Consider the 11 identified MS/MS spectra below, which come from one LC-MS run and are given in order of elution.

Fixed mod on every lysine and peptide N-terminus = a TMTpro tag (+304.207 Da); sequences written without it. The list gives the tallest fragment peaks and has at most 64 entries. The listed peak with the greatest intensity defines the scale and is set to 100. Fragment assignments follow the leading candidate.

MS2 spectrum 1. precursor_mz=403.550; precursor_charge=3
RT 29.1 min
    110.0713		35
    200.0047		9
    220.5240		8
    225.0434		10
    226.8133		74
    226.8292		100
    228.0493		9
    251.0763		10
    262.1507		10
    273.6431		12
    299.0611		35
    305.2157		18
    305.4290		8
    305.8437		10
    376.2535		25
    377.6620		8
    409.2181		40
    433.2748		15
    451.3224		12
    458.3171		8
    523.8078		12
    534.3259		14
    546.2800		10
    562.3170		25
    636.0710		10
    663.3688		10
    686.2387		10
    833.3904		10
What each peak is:
- y2, 262.15
- y3, 409.22
- y4, 546.28
- y4++, 273.64
- y7, 833.39
- b1, 376.25
- b2, 433.27
- b3, 562.32
- b4, 663.37
- a3, 534.33
- Imm-H, 110.07
- whole tag, 305.22
Matches:
* AGETHFSR	high

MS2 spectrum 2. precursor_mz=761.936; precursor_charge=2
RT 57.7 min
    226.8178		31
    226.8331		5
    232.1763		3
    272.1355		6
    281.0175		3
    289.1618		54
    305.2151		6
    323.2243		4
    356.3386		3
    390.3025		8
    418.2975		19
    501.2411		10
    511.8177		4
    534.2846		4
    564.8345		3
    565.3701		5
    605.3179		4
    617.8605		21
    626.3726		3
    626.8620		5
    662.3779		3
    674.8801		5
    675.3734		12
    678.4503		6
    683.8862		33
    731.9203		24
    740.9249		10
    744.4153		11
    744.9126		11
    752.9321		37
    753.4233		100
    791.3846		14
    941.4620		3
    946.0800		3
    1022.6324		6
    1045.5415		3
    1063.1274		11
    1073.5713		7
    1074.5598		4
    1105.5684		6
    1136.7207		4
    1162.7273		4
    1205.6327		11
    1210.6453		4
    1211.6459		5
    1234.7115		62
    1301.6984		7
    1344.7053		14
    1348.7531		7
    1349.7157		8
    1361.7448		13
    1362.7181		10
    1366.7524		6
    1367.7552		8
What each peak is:
- y2, 289.16
- y4, 501.24
- y9, 1105.57
- b1, 418.30
- b2, 565.37
- b3, 678.45
- b6, 1022.63
- b6++, 511.82
- b8, 1234.71
- b8++, 617.86
- b9, 1348.75
- b9++, 674.88
- y2-NH3, 272.14
- a1, 390.30
- prec-H2O++, 752.93
- prec-NH3++, 753.42
- whole tag, 305.22
Matches:
* IFLSTRPDNR	fairly high

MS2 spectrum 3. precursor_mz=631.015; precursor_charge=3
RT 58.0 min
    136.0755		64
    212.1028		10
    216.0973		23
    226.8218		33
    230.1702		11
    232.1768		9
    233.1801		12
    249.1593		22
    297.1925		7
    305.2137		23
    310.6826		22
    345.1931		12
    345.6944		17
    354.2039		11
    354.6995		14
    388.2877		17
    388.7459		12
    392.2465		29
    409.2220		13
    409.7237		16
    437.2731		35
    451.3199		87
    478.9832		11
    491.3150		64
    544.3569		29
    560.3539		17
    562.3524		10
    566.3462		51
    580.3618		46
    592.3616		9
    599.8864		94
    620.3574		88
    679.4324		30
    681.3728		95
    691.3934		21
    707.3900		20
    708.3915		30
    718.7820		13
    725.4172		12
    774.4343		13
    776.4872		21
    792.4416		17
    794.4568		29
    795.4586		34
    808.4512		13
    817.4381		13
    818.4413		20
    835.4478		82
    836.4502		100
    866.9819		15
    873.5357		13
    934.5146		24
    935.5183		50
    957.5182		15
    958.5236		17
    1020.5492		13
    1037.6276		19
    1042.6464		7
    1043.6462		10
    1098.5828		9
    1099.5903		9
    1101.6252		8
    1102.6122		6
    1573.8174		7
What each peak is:
- y1, 451.32
- y2, 566.35
- y3, 681.37
- y4, 794.46
- y5, 957.52
- b1, 392.25
- b2, 491.32
- b3, 620.36
- b4, 707.39
- b5, 835.45
- b6, 934.51
- b5-H2O, 817.44
- a3, 592.36
- Imm-Y, 136.08
- whole tag, 305.21
- y5 iso1, 958.52
Matches:
* SVESQVYIDDK	high
Further peaks fit a co-eluting peptide: ESVATVEPPVEK (3+), giving y2 580.36, y3 679.43, b4 691.39, y4 776.49, b5 792.44, y5 873.54, b7 1020.55

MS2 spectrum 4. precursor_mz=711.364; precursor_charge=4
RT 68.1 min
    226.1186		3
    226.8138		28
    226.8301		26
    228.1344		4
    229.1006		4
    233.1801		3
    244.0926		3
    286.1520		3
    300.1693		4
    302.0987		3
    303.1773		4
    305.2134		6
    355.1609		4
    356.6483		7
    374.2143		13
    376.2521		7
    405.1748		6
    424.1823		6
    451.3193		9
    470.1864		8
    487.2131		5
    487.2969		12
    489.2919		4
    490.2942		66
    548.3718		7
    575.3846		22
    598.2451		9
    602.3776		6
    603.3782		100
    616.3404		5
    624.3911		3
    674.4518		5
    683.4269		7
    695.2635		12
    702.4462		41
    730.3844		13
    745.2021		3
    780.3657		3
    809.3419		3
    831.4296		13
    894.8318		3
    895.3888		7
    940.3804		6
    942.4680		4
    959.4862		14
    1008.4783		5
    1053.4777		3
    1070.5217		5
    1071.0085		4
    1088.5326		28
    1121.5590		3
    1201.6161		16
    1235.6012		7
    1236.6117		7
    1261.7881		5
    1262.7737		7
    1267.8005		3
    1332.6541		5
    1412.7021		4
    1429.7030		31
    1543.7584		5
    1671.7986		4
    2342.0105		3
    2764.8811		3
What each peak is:
- y2, 303.18
- y3, 374.21
- y4, 487.30
- y5, 616.34
- y6, 730.38
- y7, 831.43
- y8, 959.49
- y9, 1088.53
- y10, 1201.62
- y11, 1332.65
- y12, 1429.70
- y13, 1543.76
- y14, 1671.80
- y19++, 1071.01
- b1, 376.25
- b2, 490.29
- b3, 603.38
- b4, 702.45
- y2-NH3, 286.15
- y8-NH3, 942.47
- y9-H2O, 1070.52
- a3, 575.38
- a4, 674.45
- PAG internal, 226.12
- NL internal, 228.13
- PM internal, 229.10
- DQ internal, 244.09
- GED internal, 302.10
- PAGE internal, 355.16
- PAGED internal, 470.19
- PAGEDQ internal, 598.25
- whole tag, 305.21
Matches:
* ANLVPAGEDQNPMIEQTNEIAQR	high

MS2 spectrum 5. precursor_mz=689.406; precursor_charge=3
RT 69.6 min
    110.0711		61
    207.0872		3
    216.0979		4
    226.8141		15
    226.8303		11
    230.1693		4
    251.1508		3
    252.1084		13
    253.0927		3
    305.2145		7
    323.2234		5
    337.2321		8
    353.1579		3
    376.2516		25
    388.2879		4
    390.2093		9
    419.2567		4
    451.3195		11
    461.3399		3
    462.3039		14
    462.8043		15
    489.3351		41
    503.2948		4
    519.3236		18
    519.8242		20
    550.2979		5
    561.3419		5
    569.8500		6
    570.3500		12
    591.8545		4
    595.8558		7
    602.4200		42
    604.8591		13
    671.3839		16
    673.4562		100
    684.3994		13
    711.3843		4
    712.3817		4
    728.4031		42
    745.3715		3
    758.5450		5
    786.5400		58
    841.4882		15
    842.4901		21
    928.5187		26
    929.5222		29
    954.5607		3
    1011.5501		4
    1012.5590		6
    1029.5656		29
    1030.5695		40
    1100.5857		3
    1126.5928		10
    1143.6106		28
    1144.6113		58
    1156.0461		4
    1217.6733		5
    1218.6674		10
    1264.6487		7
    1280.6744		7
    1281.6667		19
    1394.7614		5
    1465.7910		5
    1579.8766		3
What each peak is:
- y4, 390.21
- y5, 503.29
- y7, 671.38
- y8, 728.40
- y9, 841.49
- y10, 928.52
- y11, 1029.57
- y12, 1143.61
- y13, 1280.67
- b1, 376.25
- b2, 489.34
- b3, 602.42
- b4, 673.46
- b5, 786.54
- b6++, 462.30
- b7++, 519.32
- b8++, 569.85
- y8-NH3, 711.38
- y11-H2O, 1011.55
- y12-NH3, 1126.59
- a2, 461.34
- a5, 758.55
- NT internal, 216.10
- IH internal, 251.15
- HN internal, 252.11
- HNT internal, 353.16
- Imm-H, 110.07
- whole tag, 305.21
- b6++ iso1, 462.80
- b7++ iso1, 519.82
- y10 iso1, 929.52
Matches:
* AIIAIHNTSLGPALGGTR	high

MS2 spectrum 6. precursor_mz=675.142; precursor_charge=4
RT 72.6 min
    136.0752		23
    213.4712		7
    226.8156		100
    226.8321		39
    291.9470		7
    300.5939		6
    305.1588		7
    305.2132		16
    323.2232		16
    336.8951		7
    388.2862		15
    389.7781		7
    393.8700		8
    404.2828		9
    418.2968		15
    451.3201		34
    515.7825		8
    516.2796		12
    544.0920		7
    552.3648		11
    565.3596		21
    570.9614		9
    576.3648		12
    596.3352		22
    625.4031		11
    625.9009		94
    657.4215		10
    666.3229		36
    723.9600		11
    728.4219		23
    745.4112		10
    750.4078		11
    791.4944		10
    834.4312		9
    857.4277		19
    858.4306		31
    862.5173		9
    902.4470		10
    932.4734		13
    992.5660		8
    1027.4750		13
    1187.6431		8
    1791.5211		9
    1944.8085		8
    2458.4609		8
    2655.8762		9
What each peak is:
- y1, 451.32
- y2, 565.36
- y3, 728.42
- b1, 418.30
- b6++, 625.90
- b8++, 723.96
- b10++, 862.52
- Imm-Y, 136.08
- whole tag, 305.21
Matches:
* IAESIKPVYNM[Oxidation]VYNK	high

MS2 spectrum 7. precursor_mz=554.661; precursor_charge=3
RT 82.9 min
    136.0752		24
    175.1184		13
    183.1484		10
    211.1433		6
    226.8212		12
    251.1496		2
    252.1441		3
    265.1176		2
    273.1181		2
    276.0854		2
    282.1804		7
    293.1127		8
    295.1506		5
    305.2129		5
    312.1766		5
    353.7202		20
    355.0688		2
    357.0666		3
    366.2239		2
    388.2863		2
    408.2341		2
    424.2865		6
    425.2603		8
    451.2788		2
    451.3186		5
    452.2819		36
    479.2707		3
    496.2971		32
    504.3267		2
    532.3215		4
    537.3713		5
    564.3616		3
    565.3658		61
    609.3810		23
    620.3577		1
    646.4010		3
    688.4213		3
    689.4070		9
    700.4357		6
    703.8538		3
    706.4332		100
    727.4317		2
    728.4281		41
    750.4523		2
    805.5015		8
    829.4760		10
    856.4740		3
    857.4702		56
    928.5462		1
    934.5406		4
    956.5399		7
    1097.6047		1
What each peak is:
- y1, 175.12
- y2, 312.18
- y3, 425.26
- y4, 496.30
- y5, 609.38
- y6, 706.43
- y6++, 353.72
- y7, 805.50
- y8, 934.54
- y9, 1097.60
- b1, 452.28
- b2, 565.37
- b3, 728.43
- b4, 857.47
- b5, 956.54
- y2-NH3, 295.15
- y3-NH3, 408.23
- y4-NH3, 479.27
- y6-NH3, 689.41
- a1, 424.29
- a2, 537.37
- a3, 700.44
- a4, 829.48
- a5, 928.55
- PL-CO internal, 183.15
- PL internal, 211.14
- LH internal, 251.15
- YE-CO internal, 265.12
- PLA internal, 282.18
- YE internal, 293.11
- PLALH internal, 532.32
- Imm-Y, 136.08
- whole tag, 305.21
Matches:
* FIYEVPLALHR	high

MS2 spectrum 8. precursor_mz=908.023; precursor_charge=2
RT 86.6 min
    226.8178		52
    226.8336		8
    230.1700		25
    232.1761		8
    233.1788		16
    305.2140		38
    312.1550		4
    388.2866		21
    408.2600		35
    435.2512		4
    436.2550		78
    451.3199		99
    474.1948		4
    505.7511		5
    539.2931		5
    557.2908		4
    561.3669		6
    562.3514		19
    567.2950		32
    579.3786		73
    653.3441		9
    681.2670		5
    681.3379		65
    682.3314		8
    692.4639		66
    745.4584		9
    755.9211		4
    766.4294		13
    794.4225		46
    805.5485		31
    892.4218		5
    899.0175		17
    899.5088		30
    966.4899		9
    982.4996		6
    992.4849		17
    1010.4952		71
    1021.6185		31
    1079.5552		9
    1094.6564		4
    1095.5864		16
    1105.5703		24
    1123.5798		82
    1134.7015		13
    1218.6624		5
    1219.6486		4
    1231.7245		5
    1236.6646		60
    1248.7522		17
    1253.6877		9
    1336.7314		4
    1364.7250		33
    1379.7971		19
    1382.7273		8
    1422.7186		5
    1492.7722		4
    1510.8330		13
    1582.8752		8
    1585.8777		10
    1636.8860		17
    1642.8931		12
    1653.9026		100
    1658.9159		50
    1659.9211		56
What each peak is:
- y1, 451.32
- y2, 579.38
- y3, 692.46
- y4, 805.55
- y6, 1021.62
- y7, 1134.70
- y8, 1248.75
- y9, 1379.80
- b1, 436.26
- b2, 567.30
- b3, 681.34
- b4, 794.42
- b6, 1010.50
- b7, 1123.58
- b8, 1236.66
- b9, 1364.73
- y2-H2O, 561.37
- y2-NH3, 562.35
- y8-NH3, 1231.72
- b5-NH3, 892.42
- b6-H2O, 992.48
- b7-H2O, 1105.57
- b8-H2O, 1218.66
- b8-NH3, 1219.65
- a1, 408.26
- a3, 653.34
- a4, 766.43
- a6, 982.50
- a7, 1095.59
- a9, 1336.73
- prec-H2O++, 899.02
- prec-NH3++, 899.51
- whole tag, 305.21
Matches:
* MMNLDTLLQK	high

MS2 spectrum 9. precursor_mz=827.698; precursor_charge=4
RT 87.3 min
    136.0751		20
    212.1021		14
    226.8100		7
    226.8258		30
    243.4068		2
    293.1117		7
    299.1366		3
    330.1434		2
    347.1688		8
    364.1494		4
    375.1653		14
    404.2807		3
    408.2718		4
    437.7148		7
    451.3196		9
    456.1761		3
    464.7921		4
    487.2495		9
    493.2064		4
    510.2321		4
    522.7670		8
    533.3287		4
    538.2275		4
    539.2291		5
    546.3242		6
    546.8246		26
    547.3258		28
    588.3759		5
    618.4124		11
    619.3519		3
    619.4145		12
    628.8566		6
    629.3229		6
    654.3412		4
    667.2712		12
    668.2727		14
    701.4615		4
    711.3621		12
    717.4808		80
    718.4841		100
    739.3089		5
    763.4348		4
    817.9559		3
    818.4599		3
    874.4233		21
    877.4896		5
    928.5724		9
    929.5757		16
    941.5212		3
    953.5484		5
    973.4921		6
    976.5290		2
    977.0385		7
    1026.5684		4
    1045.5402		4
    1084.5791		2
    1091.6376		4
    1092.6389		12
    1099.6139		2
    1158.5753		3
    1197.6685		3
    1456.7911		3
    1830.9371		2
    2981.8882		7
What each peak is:
- y1, 451.32
- y2, 588.38
- y3, 701.46
- y5, 953.55
- y6, 1084.58
- y7, 1197.67
- y15++, 976.53
- b3, 654.34
- b4, 711.36
- b5, 874.42
- b6, 973.49
- b8, 1158.58
- y12-NH3++, 817.96
- Imm-Y, 136.08
- y12-NH3++ iso1, 818.46
Matches:
* DYAGYVANVVAQTQGGVLLMHDIHK	high

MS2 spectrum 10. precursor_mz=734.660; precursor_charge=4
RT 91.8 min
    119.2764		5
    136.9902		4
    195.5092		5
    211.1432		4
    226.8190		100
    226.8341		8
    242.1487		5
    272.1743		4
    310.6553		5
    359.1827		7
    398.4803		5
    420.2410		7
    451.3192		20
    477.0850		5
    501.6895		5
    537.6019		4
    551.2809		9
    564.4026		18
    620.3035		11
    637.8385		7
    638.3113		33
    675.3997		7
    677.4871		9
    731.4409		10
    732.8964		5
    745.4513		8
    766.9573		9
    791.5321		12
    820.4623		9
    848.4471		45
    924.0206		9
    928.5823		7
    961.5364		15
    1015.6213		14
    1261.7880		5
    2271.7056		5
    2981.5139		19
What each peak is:
- y1, 451.32
- y2, 564.40
- y3, 677.49
- y4, 791.53
- y5, 928.58
- y6, 1015.62
- y10++, 731.44
- y11++, 766.96
- y14++, 924.02
- b1, 420.24
- b2, 551.28
- b3, 638.31
- b5, 848.45
- b6, 961.54
- b3-H2O, 620.30
- PL internal, 211.14
- LQ internal, 242.15
Matches:
* DMSPLLQNAEALSFVSHNLLK	high

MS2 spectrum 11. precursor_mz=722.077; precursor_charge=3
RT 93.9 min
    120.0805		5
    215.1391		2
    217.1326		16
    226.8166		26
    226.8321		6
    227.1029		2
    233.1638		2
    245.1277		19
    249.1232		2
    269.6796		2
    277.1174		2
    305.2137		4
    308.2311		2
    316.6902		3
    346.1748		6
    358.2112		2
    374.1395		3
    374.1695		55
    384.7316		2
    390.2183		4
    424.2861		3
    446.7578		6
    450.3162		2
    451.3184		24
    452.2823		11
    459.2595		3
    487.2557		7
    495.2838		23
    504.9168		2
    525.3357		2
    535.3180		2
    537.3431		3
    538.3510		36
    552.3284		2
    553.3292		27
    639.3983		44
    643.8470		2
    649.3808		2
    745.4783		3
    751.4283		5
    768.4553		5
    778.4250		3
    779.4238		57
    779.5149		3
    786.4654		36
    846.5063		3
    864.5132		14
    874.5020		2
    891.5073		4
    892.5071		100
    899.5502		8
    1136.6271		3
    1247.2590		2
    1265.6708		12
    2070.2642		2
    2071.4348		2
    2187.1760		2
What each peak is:
- y1, 451.32
- y2, 538.35
- y2++, 269.68
- y3, 639.40
- y4, 786.47
- y5, 899.55
- b1, 452.28
- b2, 553.33
- b4, 779.42
- b5, 892.51
- b7, 1136.63
- b8, 1265.67
- y4-H2O, 768.46
- y4-H2O++, 384.73
- b2-H2O, 535.32
- b5-H2O, 874.50
- a1, 424.29
- a2, 525.34
- a4, 751.43
- a5, 864.51
- PF-CO internal, 217.13
- PE internal, 227.10
- PF internal, 245.13
- FT internal, 249.12
- FE internal, 277.12
- LPF internal, 358.21
- PFE internal, 374.17
- ELPF internal, 487.26
- Imm-F, 120.08
- whole tag, 305.21
Matches:
* FTPELPFEIFTSK	high

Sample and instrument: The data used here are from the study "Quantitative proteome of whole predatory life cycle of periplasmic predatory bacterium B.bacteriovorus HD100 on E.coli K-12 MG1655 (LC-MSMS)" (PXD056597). In terms of species, the sample is from Bdellovibrio bacteriovorus HD100. Conditions of this sample: strain: HD100 and K-12 MG1655; material: cell pellet; genotype: wild type; medium: Ca/HEPES buffer. Peptides were generated by digestion with trypsin. Tandem mass spectra were obtained on Orbitrap Fusion Lumos.